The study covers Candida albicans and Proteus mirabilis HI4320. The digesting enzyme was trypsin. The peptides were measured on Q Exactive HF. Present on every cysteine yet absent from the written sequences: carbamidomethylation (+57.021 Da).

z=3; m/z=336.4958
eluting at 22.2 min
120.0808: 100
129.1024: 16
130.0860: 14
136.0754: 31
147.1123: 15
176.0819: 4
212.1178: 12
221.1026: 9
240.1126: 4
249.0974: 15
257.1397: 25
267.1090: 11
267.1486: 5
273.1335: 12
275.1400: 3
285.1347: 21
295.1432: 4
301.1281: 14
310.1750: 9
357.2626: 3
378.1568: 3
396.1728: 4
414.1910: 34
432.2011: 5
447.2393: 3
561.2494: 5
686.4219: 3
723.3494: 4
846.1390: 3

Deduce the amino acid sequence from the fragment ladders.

Neutral precursor mass: 1006.466 Da, from m/z 336.4958 at charge 3+.

Here is the y series, read from the C-terminus and starting from water plus a proton (19.018):
y1 147.1123: +128.0945 = K
y2 310.1750: +163.0627 = Y
y3 447.2393: +137.0643 = H
y5 723.3494: +276.1101 = perhaps E + F (order unknown)
MH+ minus the last y ion: 284.12 = perhaps F + H (order unknown)

b series | from N-terminus | start H+ (1.007):
b2 285.1347: +284.1274 = perhaps F + H (order unknown)
b3 432.2011: +147.0664 = F
b4 561.2494: +129.0483 = E
MH+ minus water minus the last b ion: 428.21 = a gap (residues unknown)

Partial sequence: <gap 284.1274>FEHYK.

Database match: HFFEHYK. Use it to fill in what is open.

284.1274 Da is HF, whose residues add up to 284.127.
Peptide mass: 1006.466 Da (calculated).

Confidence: 0.99
Identified fragments: Imm-F 120.0808 | y1-H2O 129.1024 | y1-NH3 130.0860 | Imm-Y 136.0754 | y1 147.1123 | int. EH-H2O 249.0974 | a2 257.1397 | int. EH 267.1090 | int. FF-CO 267.1486 | int. HY-CO 273.1335 | b2 285.1347 | int. FF 295.1432 | int. HY 301.1281 | y2 310.1750 | b3-H2O 414.1910 | b3 432.2011 | y3 447.2393 | b4 561.2494 | y5 723.3494